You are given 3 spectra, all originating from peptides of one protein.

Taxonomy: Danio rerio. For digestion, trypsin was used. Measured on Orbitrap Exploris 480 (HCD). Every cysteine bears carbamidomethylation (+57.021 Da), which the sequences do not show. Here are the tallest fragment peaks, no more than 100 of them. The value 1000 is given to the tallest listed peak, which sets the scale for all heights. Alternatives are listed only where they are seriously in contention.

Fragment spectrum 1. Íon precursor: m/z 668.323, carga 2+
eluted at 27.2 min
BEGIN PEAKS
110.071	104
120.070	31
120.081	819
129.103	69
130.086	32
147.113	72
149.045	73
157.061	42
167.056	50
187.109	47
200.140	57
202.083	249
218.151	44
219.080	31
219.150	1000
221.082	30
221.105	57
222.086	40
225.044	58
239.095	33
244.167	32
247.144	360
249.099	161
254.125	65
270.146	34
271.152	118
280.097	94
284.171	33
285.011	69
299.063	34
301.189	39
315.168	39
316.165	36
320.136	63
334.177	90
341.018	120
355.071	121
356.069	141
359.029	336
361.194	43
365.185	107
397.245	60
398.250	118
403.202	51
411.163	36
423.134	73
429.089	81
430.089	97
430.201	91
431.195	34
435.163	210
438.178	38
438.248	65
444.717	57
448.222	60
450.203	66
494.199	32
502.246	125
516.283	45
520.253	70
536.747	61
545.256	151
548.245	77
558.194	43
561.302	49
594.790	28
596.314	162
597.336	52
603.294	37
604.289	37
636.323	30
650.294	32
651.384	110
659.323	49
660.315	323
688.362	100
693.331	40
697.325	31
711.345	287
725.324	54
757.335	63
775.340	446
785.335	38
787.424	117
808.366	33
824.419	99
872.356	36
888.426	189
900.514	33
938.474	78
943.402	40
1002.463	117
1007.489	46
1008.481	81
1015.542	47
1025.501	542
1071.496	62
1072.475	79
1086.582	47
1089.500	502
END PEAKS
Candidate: FVSNIDGTHM(ox)AK
Certainty: 99%
Assignments: 110.071: immonium H, 120.081: immonium F, 129.103: y1-18, 130.086: y1-17, 147.113: y1, 187.109: int(VS), 200.140: y2-18, 202.083: int(SN), 218.151: y2, 219.080: int(M(ox)A), 219.150: a2, 247.144: b2, 301.189: y3-64, 315.168: int(SNI), 316.165: b3-18, 334.177: b3, 365.185: y3, 411.163: int(DGTH), 431.195: b4-17, 438.248: y4-64, 444.717: y8^2+, 448.222: b4, 502.246: y4, 536.747: y10-17^2+, 545.256: y10^2+, 561.302: b5, 594.790: y11^2+, 596.314: y6-64, 603.294: y5, 636.323: precursor-64^2+, 659.323: precursor-18^2+, 660.315: y6, 711.345: y7-64, 757.335: y7-18, 775.340: y7, 888.426: y8, 938.474: y9-64, 1002.463: y9, 1025.501: y10-64, 1071.496: y10-18, 1072.475: y10-17, 1089.500: y10

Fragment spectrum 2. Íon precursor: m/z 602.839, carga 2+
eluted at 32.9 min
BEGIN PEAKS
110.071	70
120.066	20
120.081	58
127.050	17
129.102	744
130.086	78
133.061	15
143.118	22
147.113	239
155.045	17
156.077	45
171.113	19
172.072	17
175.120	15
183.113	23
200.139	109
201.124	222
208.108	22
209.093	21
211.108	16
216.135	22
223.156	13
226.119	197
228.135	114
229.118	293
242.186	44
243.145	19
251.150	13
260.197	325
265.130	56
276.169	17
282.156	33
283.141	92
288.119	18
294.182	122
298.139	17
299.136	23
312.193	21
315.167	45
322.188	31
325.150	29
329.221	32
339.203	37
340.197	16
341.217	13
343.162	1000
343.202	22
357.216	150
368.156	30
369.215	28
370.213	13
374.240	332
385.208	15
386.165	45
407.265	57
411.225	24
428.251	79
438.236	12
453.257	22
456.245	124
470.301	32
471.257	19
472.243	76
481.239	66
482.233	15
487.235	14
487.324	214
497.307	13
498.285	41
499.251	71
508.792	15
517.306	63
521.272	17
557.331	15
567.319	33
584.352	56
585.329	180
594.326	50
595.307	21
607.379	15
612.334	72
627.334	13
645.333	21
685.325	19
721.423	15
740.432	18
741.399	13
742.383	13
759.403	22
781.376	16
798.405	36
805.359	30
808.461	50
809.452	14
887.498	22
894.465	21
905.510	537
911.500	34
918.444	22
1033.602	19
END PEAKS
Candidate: GNKPSNSIIFK
Certainty: 99%
Assignments: 120.081: immonium F, 129.102: y1-18, 130.086: y1-17, 147.113: y1, 155.045: b2-17, 172.072: b2, 276.169: y2-18, 282.156: b3-18, 283.141: b3-17, 294.182: y2, 299.136: int(PSN), 315.167: int(NSI), 340.197: int(NKP), 343.162: b7^2+, 374.240: int(IIF), 386.165: int(PSNS), 407.265: y3, 428.251: int(NSII), 453.257: y8^2+, 456.245: b9^2+, 499.251: int(PSNSI), 508.792: y9-17^2+, 517.306: y9^2+, 521.272: b10-17^2+, 594.326: precursor-17^2+, 607.379: y5, 612.334: int(PSNSII), 685.325: b7, 721.423: y6, 781.376: b8-17, 798.405: b8, 808.461: y7, 887.498: y8-18, 894.465: b9-17, 905.510: y8, 911.500: b9, 1033.602: y9

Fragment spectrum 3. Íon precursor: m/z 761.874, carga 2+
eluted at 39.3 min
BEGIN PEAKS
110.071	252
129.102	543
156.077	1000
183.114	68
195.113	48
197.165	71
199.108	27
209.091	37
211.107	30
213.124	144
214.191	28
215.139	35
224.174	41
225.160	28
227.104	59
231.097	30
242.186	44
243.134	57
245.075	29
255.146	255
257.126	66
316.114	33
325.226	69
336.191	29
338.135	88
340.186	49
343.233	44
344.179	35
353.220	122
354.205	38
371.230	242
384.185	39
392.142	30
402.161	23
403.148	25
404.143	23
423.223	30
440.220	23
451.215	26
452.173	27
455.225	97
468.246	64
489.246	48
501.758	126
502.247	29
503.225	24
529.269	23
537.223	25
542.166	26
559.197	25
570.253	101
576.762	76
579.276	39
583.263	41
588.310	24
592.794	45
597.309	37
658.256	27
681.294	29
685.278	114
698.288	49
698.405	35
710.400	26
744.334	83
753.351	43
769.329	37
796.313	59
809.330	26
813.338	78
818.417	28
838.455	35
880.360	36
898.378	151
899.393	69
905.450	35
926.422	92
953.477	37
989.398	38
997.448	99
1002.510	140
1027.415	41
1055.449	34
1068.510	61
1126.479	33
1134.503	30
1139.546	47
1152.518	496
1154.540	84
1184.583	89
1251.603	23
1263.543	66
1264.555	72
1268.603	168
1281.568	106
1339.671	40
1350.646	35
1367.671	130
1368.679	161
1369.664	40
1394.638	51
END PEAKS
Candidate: KIEPELQDDAEVH
Certainty: 99%
Assignments: 110.071: immonium H, 156.077: y1, 199.108: int(EP-28), 209.091: int(EP-18), 214.191: a2, 215.139: int(IE-28), 224.174: b2-18, 225.160: b2-17, 227.104: int(EP), 242.186: b2, 243.134: int(IE), 255.146: y2, 316.114: int(DAE), 340.186: int(IEP), 343.233: a3, 353.220: b3-18, 354.205: b3-17, 371.230: b3, 384.185: y3, 455.225: y4, 468.246: b8-18^2+, 570.253: y5, 576.762: y10^2+, 685.278: y6, 710.400: b6, 753.351: precursor-17^2+, 796.313: y7-17, 813.338: y7, 838.455: b7, 926.422: y8, 1055.449: y9, 1068.510: b9, 1134.503: y10-18, 1139.546: b10, 1152.518: y10, 1263.543: y11-18, 1264.555: y11-18 M+1, 1268.603: b11, 1281.568: y11, 1339.671: a12, 1350.646: b12-17, 1367.671: b12, 1368.679: b12 M+1, 1394.638: y12

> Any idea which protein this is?
Glucose-6-phosphate isomerase (gpia, A0A8M1PDD1).

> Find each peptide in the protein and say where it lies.
FVSNIDGTHMAK (182-193), GNKPSNSIIFK (469-479), KIEPELQDDAEVH (523-535).

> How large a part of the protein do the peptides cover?
7%, that is 36 of 553 residues.